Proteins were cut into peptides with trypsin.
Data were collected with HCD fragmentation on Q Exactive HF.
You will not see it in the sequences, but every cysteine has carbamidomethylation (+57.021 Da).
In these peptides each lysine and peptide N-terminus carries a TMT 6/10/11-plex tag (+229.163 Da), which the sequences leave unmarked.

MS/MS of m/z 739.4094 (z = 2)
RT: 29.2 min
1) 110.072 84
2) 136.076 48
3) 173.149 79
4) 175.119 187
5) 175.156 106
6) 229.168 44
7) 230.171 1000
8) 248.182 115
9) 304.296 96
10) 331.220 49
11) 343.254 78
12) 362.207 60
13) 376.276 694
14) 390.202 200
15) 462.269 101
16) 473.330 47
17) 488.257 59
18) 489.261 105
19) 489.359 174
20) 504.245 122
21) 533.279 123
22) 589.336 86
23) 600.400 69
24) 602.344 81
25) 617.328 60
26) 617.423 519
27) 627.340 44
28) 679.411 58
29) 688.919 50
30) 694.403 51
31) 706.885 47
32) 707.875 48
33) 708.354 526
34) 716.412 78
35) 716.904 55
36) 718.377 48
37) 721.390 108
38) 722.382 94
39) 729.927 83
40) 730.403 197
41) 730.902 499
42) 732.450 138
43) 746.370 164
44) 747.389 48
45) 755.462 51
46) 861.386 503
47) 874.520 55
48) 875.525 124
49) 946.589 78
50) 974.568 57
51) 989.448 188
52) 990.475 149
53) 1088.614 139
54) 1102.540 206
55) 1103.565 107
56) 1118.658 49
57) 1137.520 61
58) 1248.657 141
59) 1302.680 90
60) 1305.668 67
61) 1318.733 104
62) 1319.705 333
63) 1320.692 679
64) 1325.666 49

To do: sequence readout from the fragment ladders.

The precursor has m/z 739.4094 and charge 2+, which gives a neutral mass of 1476.804 Da.

y series from the C-terminal end, starting value H2O + H+ (19.018):
y1 376.276: +357.258 = K(+229.16)
y2 489.359: +113.083 = L/I
y3 617.423: +128.064 = Q
y4 732.450: +115.027 = D
y6 974.568: +242.118 = a gap (could be E + L/I, or N + Q, in either order)
y7 1088.614: +114.046 = N
MH+ minus the last y ion: 389.20 = C(+57.02) with the terminal +229.16

In the b series, reading runs from the N-terminus and begins at a proton (1.007):
b1 390.202: +389.195 = C(+57.02) with the terminal +229.16
b2 504.245: +114.043 = N
b3 617.328: +113.083 = L/I
b4 746.370: +129.042 = E
b5 861.386: +115.016 = D
b6 989.448: +128.062 = Q
b7 1102.540: +113.092 = L/I
Remaining mass between the last b ion and MH+ - H2O: 357.26 = K(+229.16)

The spectrum is assigned to CNLEDQIK, calculated mass 1476.801 Da. These steps cannot tell L from I.

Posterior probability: 99%
Labelled peaks: 376.28 is y1 | 489.36 is y2 | 617.42 is y3 | 732.45 is y4 | 974.57 is y6 | 1088.61 is y7 | 390.20 is b1 | 504.25 is b2 | 617.33 is b3 | 746.37 is b4 | 861.39 is b5 | 989.45 is b6 | 1102.54 is b7 | 600.40 is y3-NH3 | 362.21 is a1 | 589.34 is a3 | 718.38 is a4 | 730.40 is precursor-H2O(2+) | 730.90 is precursor-NH3(2+) | 230.17 is tag ion